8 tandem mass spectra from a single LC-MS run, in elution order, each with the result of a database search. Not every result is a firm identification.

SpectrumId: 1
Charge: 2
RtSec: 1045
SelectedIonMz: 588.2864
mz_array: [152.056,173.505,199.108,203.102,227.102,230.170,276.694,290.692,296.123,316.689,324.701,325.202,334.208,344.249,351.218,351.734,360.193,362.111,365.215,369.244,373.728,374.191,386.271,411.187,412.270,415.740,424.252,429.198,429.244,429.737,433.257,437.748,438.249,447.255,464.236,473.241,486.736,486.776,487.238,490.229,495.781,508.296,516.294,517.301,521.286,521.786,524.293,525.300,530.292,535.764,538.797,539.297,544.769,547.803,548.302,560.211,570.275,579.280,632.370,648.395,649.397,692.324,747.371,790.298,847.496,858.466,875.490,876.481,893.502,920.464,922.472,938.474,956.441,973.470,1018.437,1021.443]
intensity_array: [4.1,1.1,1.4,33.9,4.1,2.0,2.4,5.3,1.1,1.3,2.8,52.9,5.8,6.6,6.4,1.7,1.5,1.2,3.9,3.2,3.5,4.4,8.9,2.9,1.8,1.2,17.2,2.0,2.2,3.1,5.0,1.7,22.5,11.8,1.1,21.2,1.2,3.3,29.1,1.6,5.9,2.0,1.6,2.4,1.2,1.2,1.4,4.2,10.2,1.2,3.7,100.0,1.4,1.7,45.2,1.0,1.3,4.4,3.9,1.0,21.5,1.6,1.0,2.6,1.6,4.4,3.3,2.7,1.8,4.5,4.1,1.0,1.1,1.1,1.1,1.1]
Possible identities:
1. [TMT6plex]-RPPS[Phospho]PEPS	98%
Calculated monoisotopic mass: 1174.5586 Da
Backbone bonds with an ion: 4 of 7
Marked peaks: y2 203.102 | y4 429.198 | y7 790.298 | b1 386.271 | b4 747.371 | b4^2 374.191 | b6 973.470 | b6^2 487.238 | b7^2 535.764 | y4-18 411.187 | y7-98 692.324 | b4-98 649.397 | b4-98^2 325.202 | b5-98^2 373.728 | b6-98 875.490 | b6-17 956.441 | b6-98^2 438.249 | b7-98^2 486.776 | p-98^2 539.297 | p-18^2 579.280 | internal-PE-28 199.108 | internal-PE 227.102 | internal-PPS[Phospho] 362.111 | intact tag 230.170

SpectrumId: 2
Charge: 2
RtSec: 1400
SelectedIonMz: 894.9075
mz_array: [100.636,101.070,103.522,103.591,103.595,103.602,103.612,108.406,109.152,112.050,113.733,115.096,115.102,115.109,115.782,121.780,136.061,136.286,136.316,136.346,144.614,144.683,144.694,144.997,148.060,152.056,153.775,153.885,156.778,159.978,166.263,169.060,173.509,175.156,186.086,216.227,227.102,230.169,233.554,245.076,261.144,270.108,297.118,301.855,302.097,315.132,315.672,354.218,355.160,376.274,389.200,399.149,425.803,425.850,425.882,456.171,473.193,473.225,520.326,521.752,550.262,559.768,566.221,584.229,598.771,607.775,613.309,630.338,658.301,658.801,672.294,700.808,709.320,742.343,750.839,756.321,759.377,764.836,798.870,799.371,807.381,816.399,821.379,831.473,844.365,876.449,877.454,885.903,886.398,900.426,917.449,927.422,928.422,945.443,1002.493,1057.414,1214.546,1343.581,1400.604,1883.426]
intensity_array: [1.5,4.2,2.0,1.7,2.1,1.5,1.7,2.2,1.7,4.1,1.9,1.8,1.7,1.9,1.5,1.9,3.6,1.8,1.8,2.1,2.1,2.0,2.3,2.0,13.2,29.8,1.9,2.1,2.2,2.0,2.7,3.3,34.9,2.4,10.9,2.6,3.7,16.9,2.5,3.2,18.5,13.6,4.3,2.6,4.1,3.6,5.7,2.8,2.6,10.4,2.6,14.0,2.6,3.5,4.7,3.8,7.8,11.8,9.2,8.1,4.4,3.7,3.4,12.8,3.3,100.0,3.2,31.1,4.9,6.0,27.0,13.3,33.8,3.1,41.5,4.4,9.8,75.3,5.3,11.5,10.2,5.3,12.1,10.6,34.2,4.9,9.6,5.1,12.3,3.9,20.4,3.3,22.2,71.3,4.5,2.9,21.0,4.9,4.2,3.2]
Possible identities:
1. [TMT6plex]-REDEGEPGDEGQLE	99%
Calculated monoisotopic mass: 1787.8013 Da
Backbone bonds with an ion: 11 of 13
Marked peaks: y1 148.060 | y2 261.144 | y3 389.200 | y8 844.365 | b3 630.338 | b4 759.377 | b5 816.399 | b6 945.443 | b7^2 521.752 | b8^2 550.262 | b9 1214.546 | b9^2 607.775 | b10 1343.581 | b10^2 672.294 | b11 1400.604 | b11^2 700.808 | b12^2 764.836 | b13^2 821.379 | b3-17 613.309 | b5-17 799.371 | b6-17 928.422 | b9-18^2 598.771 | b12-17^2 756.321 | a6 917.449 | p-18^2 885.903 | p-17^2 886.398 | internal-GQ 186.086 | internal-EP 227.102 | internal-ED 245.076 | internal-PGD 270.108 | internal-DEG 302.097 | internal-EPGD 399.149 | internal-PGDEG 456.171 | internal-PGDEGQ 584.229 | imm. Q 101.070 | intact tag 230.169

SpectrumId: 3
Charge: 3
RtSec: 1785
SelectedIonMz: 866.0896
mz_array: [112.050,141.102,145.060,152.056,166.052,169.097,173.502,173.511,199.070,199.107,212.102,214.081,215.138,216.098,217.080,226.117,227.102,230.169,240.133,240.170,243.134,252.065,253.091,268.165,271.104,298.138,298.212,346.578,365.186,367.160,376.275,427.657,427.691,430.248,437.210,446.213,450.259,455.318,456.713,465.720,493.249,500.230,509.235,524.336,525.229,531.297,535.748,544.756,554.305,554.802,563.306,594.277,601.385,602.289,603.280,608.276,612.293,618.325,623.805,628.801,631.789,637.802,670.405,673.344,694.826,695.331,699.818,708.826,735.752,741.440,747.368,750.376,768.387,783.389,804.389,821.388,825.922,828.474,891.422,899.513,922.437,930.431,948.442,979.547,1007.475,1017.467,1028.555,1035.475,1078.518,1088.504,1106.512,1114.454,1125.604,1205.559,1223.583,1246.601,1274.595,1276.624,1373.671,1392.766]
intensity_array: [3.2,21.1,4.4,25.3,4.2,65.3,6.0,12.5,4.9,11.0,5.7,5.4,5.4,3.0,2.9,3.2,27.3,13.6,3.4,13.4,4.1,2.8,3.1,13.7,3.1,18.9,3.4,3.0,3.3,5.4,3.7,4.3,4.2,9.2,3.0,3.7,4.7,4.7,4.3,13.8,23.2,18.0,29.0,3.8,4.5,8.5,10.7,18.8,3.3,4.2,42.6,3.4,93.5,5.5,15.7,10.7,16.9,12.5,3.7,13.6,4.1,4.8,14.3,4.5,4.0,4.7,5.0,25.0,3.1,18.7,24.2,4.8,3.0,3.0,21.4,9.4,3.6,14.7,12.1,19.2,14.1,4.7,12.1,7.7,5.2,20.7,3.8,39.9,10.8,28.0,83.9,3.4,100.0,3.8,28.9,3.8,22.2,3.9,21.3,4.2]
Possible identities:
1. [TMT6plex]-AETSEGSGSAPAVPEASAS[Phospho]PK[TMT6plex]Q	99%
Calculated monoisotopic mass: 2595.2471 Da
Backbone bonds with an ion: 13 of 21
Marked peaks: y3 601.385 | y4 768.387 | y9 1223.583 | y9^2 612.293 | b2 430.248 | b3 531.297 | b4 618.325 | b5 747.368 | b6 804.389 | b7 891.422 | b8 948.442 | b9 1035.475 | b10 1106.512 | b12 1274.595 | b13 1373.671 | y4-98 670.405 | y4-18 750.376 | y5-98 741.440 | y6-98 828.474 | y7-98 899.513 | y7-98^2 450.259 | y8-98 1028.555 | y9-98 1125.604 | y9-98^2 563.306 | y12-98 1392.766 | b8-18 930.431 | b9-18 1017.467 | b10-18 1088.504 | a9 1007.475 | a10 1078.518 | a12 1246.601 | internal-AP-28 141.102 | internal-GS 145.060 | internal-AP 169.097 | internal-SE-18 199.070 | internal-PE-28 199.107 | internal-GSA 216.098 | internal-SE 217.080 | internal-PE 227.102 | internal-APA 240.133 | internal-PAV 268.165 | internal-PEA 298.138 | internal-PK[TMT6plex] 455.318 | intact tag 230.169

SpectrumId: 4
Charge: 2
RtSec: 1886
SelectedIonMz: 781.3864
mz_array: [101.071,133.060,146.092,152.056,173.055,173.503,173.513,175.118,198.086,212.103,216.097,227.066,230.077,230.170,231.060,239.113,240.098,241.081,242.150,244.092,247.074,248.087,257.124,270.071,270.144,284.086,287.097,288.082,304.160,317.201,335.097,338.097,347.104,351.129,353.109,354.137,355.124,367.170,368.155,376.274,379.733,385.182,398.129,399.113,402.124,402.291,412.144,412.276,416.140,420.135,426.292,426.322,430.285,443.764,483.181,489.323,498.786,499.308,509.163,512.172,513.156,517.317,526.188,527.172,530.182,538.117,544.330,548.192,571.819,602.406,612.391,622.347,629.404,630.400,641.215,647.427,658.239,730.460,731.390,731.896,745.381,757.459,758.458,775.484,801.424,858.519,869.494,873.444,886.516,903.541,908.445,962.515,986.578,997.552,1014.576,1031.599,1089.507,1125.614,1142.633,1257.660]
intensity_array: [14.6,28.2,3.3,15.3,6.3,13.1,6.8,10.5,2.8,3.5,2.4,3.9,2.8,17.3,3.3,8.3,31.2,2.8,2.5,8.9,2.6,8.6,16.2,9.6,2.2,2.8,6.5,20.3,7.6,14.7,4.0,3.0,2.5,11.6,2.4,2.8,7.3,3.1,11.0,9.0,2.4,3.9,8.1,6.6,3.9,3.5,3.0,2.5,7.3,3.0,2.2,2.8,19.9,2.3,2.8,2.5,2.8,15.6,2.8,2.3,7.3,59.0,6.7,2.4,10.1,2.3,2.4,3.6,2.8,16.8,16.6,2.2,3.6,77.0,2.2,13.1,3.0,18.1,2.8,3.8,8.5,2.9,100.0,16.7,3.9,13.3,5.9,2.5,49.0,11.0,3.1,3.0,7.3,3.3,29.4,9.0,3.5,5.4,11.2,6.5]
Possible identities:
1. [TMT6plex]-SLSLQQQQDGDN	99%
Calculated monoisotopic mass: 1560.7583 Da
Backbone bonds with an ion: 11 of 11
Marked peaks: y1 133.060 | y2 248.087 | y4 420.135 | y5 548.192 | b1 317.201 | b2 430.285 | b3 517.317 | b4 630.400 | b5 758.458 | b6 886.516 | b7 1014.576 | b8 1142.633 | b9 1257.660 | y2-18 230.077 | y2-17 231.060 | y3-18 287.097 | y3-17 288.082 | y4-18 402.124 | y5-18 530.182 | y6-18 658.239 | b2-18 412.276 | b3-18 499.308 | b4-18 612.391 | b6-17 869.494 | b7-17 997.552 | b8-17 1125.614 | a2 402.291 | a3 489.323 | a4 602.406 | a5 730.460 | a6 858.519 | a7 986.578 | internal-DG 173.055 | internal-QD-28 216.097 | internal-LQ 242.150 | internal-QD 244.092 | internal-QQ 257.124 | internal-QQQ 385.182 | internal-QDGD 416.140 | imm. Q 101.071 | intact tag 230.170

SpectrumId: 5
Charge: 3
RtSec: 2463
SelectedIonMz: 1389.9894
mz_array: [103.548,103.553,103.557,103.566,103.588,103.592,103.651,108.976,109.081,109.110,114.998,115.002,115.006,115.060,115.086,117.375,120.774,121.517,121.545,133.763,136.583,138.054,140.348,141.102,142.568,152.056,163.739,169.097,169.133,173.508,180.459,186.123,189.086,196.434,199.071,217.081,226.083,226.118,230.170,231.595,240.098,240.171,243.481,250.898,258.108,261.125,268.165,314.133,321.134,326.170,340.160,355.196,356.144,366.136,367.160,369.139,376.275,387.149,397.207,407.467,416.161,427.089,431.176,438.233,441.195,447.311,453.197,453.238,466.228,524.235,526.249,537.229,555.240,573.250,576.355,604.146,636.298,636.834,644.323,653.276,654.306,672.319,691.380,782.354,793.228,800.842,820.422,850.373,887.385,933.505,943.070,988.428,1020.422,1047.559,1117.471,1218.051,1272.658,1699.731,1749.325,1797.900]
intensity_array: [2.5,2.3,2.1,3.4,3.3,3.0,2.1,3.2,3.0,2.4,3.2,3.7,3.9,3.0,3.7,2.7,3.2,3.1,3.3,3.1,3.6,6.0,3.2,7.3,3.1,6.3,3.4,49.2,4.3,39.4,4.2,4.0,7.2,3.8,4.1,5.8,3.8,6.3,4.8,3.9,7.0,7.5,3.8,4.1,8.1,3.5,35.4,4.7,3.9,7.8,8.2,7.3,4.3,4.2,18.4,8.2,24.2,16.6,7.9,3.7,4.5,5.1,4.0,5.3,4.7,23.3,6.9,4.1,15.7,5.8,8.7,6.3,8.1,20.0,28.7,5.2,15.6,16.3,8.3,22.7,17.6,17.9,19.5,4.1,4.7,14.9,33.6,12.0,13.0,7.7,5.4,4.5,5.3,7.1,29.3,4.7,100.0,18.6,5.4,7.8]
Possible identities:
1. STSEPAVPPEEAEPHTEPEEQVPVEAEPQNIEDEAK[TMT6plex]	90%
Calculated monoisotopic mass: 4166.9494 Da
Backbone bonds with an ion: 11 of 35
Marked peaks: y1 376.275 | y2 447.311 | y3 576.355 | y4 691.380 | y5 820.422 | y6 933.505 | y9 1272.658 | y9^2 636.834 | y14 1797.900 | b2 189.086 | b6 573.250 | b7 672.319 | b3-18 258.108 | b4-18 387.149 | b6-18 555.240 | b7-18 654.306 | a7 644.323 | internal-PAV 268.165 | internal-SEP 314.133 | internal-PVE 326.170 | internal-PQN 340.160 | internal-PEE 356.144 | internal-EPAV 397.207 | internal-PPEE 453.197 | internal-PPEEA 524.235 | internal-PVEAE 526.249 | internal-PPEEAE 653.276 | intact tag 230.170

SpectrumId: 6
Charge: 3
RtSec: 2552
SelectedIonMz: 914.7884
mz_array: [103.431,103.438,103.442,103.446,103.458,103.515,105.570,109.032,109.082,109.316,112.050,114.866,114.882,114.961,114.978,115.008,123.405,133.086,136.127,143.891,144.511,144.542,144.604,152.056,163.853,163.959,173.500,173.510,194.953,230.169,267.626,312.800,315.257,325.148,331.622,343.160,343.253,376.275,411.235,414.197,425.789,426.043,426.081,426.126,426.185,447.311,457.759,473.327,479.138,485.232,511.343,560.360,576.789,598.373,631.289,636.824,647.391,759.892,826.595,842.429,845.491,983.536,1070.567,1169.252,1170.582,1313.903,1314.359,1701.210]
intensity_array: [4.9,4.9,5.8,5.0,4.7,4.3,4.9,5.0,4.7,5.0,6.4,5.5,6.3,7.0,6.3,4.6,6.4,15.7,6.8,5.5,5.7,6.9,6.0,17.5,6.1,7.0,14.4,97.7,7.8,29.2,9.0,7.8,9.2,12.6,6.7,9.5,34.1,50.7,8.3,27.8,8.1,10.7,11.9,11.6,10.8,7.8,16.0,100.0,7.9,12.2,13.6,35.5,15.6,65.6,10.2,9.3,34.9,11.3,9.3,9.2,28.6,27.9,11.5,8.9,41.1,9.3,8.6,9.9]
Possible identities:
1. [TMT6plex]-LPASPSGSEDLSSVSSS[Phospho]PTSSPK[TMT6plex]	60%
2. [TMT6plex]-LPASPS[Phospho]GSEDLSSVSSSPTSSPK[TMT6plex]	5%
3. [TMT6plex]-LPASPSGSEDLSSVS[Phospho]SSPTSSPK[TMT6plex]	5%
4. [TMT6plex]-LPASPSGSEDLSSVSS[Phospho]SPTSSPK[TMT6plex]	5%
5. none of these	25%
Marked peaks (best match): y1 376.275 | y2 473.327 | y3 560.360 | y4 647.391 | y6 845.491 | b1 343.253 | b3 511.343 | b4 598.373 | b10 1170.582 | y7-98^2 457.759 | a1 315.257 | internal-ASPS 343.160 | intact tag 230.169

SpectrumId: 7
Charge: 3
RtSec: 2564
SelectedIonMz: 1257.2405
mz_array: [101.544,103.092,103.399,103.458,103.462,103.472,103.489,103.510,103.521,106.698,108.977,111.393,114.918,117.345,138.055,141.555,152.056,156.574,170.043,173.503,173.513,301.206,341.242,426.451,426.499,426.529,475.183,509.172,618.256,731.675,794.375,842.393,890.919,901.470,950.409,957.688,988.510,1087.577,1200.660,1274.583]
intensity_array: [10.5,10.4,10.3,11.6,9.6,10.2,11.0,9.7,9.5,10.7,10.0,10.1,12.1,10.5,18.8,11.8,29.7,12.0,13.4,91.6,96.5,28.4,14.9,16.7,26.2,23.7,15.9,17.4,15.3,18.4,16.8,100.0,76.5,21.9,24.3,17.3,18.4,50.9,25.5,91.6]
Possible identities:
1. [TMT6plex]-APVSSTESVIQSNT[Phospho]PT[Phospho]PPPSQPLNETAEEESR at M+1	45%
2. [TMT6plex]-APVSSTESVIQS[Phospho]NTPT[Phospho]PPPSQPLNETAEEESR at M+1	25%
3. [TMT6plex]-APVSSTESVIQS[Phospho]NT[Phospho]PTPPPSQPLNETAEEESR at M+1	20%
Marked peaks (best match): y8 950.409 | y11 1274.583 | y15^2 842.393 | y16^2 890.919 | b1 301.206 | b7 901.470 | b8 988.510 | b9 1087.577 | b10 1200.660

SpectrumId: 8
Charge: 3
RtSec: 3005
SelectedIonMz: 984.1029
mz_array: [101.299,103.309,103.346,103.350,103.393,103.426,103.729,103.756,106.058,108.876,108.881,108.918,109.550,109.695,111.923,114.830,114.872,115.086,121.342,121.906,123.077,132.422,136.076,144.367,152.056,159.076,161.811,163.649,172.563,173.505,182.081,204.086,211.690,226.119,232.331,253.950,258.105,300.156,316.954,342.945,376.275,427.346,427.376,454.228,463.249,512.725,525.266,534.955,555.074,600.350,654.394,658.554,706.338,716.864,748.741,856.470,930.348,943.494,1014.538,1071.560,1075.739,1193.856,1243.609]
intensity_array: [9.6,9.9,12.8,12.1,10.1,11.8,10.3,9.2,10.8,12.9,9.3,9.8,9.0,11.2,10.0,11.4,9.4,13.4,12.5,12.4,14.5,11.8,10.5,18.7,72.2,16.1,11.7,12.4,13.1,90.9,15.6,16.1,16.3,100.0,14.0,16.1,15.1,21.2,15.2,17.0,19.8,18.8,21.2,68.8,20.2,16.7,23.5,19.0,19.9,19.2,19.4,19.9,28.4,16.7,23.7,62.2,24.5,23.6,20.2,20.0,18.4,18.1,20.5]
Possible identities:
1. [TMT6plex]-LEQQQSAGGDAEGGGDDGDEVPQIDAY	90%
Calculated monoisotopic mass: 2949.2951 Da
Backbone bonds with an ion: 8 of 26
Marked peaks: y1 182.081 | y6 706.338 | b3 600.350 | b5 856.470 | b6 943.494 | b7 1014.538 | b8 1071.560 | b10 1243.609 | imm. Y 136.076

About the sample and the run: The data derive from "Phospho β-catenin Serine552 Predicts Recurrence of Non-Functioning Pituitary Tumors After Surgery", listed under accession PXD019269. The sample was prepared from Homo sapiens. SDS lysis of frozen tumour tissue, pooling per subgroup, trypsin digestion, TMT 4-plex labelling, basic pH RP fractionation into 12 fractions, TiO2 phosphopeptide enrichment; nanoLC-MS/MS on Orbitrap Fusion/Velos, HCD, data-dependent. Proteins were digested with trypsin. Fragmentation was done with HCD.